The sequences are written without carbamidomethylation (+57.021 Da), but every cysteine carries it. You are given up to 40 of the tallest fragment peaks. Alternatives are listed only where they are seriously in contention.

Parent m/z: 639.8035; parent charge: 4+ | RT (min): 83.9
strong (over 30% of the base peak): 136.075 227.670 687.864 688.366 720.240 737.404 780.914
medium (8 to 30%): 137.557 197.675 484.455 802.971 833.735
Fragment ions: immonium Y at 136.075 | y(11)(2+) at 687.864 | y(11)(2+) iso1 at 688.366 | b(6) at 720.240 | y(12)(2+) at 737.404 | y(13)(2+) at 780.914
Proposed peptide: M(+15.99)PCAEDYLSVVLNQLCVLHEK with a sodium ion in place of a proton (+21.982 Da); the site is not settled
Estimated confidence: very low
Not ruled out: MP(+15.99)CAEDYLSVVLNQLCVLHEK with a sodium ion in place of a proton (+21.982 Da) (unlocalised) - very low
Neutral mass: 2555.185 Da

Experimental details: The sample was sourced from Homo sapiens. Conditions of this sample: material: colon biopsy tissue; clinical group: severe ulcerative colitis; treatment: none (no infliximab history). Enzyme used for proteolysis: trypsin. The peptide ions were fragmented by HCD; the mass spectrometer was Orbitrap Exploris 480.